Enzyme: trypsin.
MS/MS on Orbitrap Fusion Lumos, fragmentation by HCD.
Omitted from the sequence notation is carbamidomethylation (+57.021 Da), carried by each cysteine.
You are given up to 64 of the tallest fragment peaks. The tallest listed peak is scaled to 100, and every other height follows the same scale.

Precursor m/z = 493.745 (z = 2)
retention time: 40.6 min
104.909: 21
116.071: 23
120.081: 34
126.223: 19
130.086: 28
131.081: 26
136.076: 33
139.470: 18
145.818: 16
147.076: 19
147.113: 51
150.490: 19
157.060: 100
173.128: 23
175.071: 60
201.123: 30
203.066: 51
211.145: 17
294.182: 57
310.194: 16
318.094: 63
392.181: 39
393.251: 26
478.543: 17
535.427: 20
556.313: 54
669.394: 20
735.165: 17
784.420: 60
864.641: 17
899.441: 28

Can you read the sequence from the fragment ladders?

The precursor is at m/z 493.745, its charge is 2+, and its neutral mass is 985.475 Da.

Here is the y series, read from the C-terminus and starting from water plus a proton (19.018):
y1 147.113: +128.095 = K
y2 294.182: +147.069 = F
y3 393.251: +99.069 = V
y4 556.313: +163.062 = Y
y5 669.394: +113.081 = L/I
y6 784.420: +115.026 = D
y7 899.441: +115.021 = D
From: last y ion; to: whole peptide (MH+); difference: 87.04 = S

Start at 1.007 (a proton) and follow the b series from the N-terminus:
b2 203.066: +202.059 = a gap that fits A + M, or D + S (order open)
b3 318.094: +115.028 = D

The peptide comes out as SDDLYVFK, calculated mass 985.476 Da. Note that the steps do not separate L from I.

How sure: 0.99
Fragment ions: 120.081 imm. F | 130.086 y1-NH3 | 136.076 imm. Y | 147.113 y1 | 175.071 a2 | 203.066 b2 | 294.182 y2 | 318.094 b3 | 392.181 DLY internal | 393.251 y3 | 556.313 y4 | 669.394 y5 | 784.420 y6 | 899.441 y7